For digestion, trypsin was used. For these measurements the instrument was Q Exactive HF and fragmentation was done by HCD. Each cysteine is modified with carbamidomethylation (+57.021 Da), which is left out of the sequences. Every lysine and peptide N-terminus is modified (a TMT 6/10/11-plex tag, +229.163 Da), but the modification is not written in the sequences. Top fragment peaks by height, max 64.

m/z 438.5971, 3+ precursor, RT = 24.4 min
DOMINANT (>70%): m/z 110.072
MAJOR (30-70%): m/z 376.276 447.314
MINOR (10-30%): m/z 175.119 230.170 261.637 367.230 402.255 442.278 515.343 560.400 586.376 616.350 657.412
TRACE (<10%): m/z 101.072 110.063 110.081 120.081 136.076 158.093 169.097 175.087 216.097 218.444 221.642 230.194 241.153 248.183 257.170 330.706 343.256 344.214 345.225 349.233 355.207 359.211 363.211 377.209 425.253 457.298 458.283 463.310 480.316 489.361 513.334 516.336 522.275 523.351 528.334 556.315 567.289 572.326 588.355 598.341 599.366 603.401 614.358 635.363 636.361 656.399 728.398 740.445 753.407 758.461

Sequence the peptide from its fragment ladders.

The neutral mass of the precursor (m/z 438.5971, 3+) is 1312.769 Da.

From the C-terminus, the y series, with water plus one proton (19.018) as its origin:
y1 175.119: +156.101 = R
y3 345.225: +170.106 = a gap that fits A + V, or G + L/I (order open)
y4 442.278: +97.053 = P
y5 556.315: +114.037 = N
The last y ion falls 757.46 short of MH+, which corresponds to residues not identified by this step

b ions in order from the N-terminus, measured from a proton (1.007):
b2 402.255: +401.248 = a gap that fits A + T, after taking off the terminal +229.16 (order open)
b3 515.343: +113.088 = L/I
b4 586.376: +71.033 = A
b5 657.412: +71.036 = A
b6 758.461: +101.049 = T

That gives <401.248>LAATNP<170.106>R; these steps do not settle the rest. Mass does not tell L from I, so L stands for either.

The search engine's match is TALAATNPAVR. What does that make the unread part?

- (tmt)-TA: calculated 401.248, observed 401.248
- AV: calculated 170.106, observed 170.106
Calculated mass 1312.767 Da; observed 1312.769 Da.

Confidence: 0.99
Annotation: y1-NH3 at 158.093, y1 at 175.119, y4^2 at 221.642, whole tag at 230.170, y3 at 345.225, b2 at 402.255, y4-NH3 at 425.253, y4 at 442.278, b3 at 515.343, y5 at 556.315, b4 at 586.376, b5 at 657.412, b6-H2O at 740.445, b6 at 758.461